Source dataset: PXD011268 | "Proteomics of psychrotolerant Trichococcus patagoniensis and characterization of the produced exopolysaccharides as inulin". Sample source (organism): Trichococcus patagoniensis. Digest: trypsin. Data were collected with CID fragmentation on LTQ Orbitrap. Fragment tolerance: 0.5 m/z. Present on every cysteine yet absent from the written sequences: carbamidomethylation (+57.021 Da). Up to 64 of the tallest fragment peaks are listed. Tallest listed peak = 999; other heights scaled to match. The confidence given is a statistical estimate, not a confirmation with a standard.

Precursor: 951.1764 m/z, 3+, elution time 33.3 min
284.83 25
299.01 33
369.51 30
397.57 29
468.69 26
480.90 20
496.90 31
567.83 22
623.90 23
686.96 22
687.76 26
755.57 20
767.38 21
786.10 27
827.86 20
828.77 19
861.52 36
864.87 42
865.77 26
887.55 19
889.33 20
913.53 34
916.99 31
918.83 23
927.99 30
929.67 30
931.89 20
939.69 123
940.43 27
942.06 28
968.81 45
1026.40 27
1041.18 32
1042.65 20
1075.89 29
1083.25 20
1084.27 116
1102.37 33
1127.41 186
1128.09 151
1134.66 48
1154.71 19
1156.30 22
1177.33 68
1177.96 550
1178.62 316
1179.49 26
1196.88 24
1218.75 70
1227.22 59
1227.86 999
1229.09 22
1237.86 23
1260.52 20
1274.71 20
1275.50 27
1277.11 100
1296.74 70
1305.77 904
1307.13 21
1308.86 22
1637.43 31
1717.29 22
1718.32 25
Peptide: IQGVVTSDDSQIVFIDTPGIHKPQTR
Confidence: 90%
Calculated monoisotopic mass: 2850.4876 Da; Backbone bonds with an ion: 10 of 25; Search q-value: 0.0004; Protein: GTPase Era (era, A0A2T5IKB9); Position in protein: 48-73; Protein's organism: Trichococcus patagoniensis; Precursor neutral mass: 2850.507 Da
Identified fragments: {"y(22)++": 1227.86, "y(24)++": 1305.77, "y(21)++": 1177.96, "y(20)++": 1127.41, "y(19)++": 1084.27, "y(23)++": 1277.11, "y(10)": 1134.66, "b(3)": 299.01, "y(18)++": 1026.40, "y(8)++": 468.69, "y(10)++": 567.83, "y(13)++": 755.57}